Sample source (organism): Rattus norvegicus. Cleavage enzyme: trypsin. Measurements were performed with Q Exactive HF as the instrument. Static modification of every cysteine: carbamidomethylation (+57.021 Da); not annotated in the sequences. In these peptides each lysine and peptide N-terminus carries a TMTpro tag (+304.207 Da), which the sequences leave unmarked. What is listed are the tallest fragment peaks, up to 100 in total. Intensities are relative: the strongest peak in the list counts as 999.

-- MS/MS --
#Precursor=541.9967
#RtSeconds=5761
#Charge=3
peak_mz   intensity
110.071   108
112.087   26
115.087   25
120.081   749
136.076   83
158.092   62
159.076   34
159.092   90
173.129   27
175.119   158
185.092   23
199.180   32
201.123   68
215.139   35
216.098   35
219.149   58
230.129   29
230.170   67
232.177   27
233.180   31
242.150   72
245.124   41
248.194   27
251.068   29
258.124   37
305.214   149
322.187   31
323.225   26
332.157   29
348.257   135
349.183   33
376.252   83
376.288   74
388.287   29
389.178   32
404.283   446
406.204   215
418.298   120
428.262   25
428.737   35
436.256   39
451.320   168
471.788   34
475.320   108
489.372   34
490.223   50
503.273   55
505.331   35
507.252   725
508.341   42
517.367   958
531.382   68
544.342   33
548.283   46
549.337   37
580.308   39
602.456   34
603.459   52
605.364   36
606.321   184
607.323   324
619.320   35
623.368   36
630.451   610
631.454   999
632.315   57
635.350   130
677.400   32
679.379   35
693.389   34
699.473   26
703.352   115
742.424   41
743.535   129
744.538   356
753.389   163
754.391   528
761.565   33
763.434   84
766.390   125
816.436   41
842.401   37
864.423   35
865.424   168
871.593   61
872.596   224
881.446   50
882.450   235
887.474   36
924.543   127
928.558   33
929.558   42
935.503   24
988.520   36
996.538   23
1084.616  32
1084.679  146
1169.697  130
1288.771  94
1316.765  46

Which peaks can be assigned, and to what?
y1 +R: 175.119
y3 +SS: 349.183
y4 +G: 406.204
y5 +T: 507.252
y6 +V: 606.321
y7 +F: 753.389
y8 +Q: 881.446
b1 +V: 404.283
b2 +L: 517.367
b3 +L: 630.451
b4 +L: 743.535
b5 +Q: 871.593
y1-NH3: 158.092
y2-NH3: 245.124
y3-NH3: 332.157
y4-NH3: 389.178
y5-NH3: 490.223
y8-NH3: 864.423
a1: 376.288
a2: 489.372
a3: 602.456
TG internal: 159.076
VT-CO internal: 173.129
VT internal: 201.123
LQ internal: 242.150
immonium R-NH3: 112.087
immonium F: 120.081
intact tag: 305.214

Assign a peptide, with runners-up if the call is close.
VLLLQFVTGSSR [high]

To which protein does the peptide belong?
E3 ubiquitin-protein ligase HACE1 (Hace1, D3ZBM7), residues 829 to 840.

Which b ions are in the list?
b1, b2, b3, b4 and b5.

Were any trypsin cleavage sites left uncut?
None were missed.